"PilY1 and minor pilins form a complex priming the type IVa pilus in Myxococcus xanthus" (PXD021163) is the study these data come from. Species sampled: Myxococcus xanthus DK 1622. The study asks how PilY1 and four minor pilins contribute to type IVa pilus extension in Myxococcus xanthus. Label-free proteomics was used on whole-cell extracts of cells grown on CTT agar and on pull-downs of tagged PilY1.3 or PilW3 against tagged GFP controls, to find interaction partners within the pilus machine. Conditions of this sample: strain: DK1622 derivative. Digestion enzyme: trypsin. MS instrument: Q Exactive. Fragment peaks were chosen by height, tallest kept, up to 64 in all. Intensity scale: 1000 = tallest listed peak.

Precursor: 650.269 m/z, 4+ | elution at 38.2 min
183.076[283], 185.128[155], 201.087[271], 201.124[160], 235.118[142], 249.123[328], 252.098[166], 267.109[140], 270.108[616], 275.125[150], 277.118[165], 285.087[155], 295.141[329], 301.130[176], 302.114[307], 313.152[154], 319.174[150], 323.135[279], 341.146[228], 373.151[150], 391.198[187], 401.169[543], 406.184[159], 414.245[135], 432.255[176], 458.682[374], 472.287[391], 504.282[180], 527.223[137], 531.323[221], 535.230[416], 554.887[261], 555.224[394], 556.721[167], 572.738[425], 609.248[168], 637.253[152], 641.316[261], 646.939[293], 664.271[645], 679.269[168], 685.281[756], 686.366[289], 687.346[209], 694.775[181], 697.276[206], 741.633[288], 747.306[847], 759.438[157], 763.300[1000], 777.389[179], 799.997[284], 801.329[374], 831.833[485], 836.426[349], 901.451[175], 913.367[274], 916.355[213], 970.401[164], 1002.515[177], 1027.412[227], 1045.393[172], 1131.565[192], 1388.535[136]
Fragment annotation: 406.184 is y(3); 535.230 is y(4); 664.271 is y(5); 801.329 is y(6); 401.169 is y(6)++; 916.355 is y(7); 458.682 is y(7)++; 1045.393 is y(8); 572.738 is y(9)++; 1388.535 is y(11); 694.775 is y(11)++; 763.300 is y(12)++; 831.833 is y(13)++; 554.887 is y(13)+++; 913.367 is y(14)++; 609.248 is y(14)+++; 646.939 is y(15)+++; 1027.412 is y(16)++; 685.281 is y(16)+++; 747.306 is y(17)+++; 799.997 is y(19)+++; 201.087 is b(2); 183.076 is b(2)-H2O; 270.108 is b(3)-H2O; 341.146 is b(4)-H2O; 527.223 is b(5)-H2O; 267.109 is int(HE); 275.125 is int(HH); 301.130 is int(YH); 302.114 is int(WD); 373.151 is int(AWD); 555.224 is y(13)+++ isotope
Best hit: EASAWDLYHHEDVEDHEEC[+57.0215]AR (confidence 99%)
Monoisotopic mass: 2597.0513 Da; Intensity explained: 63%; Protein match: RNA polymerase sigma-70 region 2 domain-containing protein (MXAN_1510, Q1DC61); Neutral mass: 2597.047 Da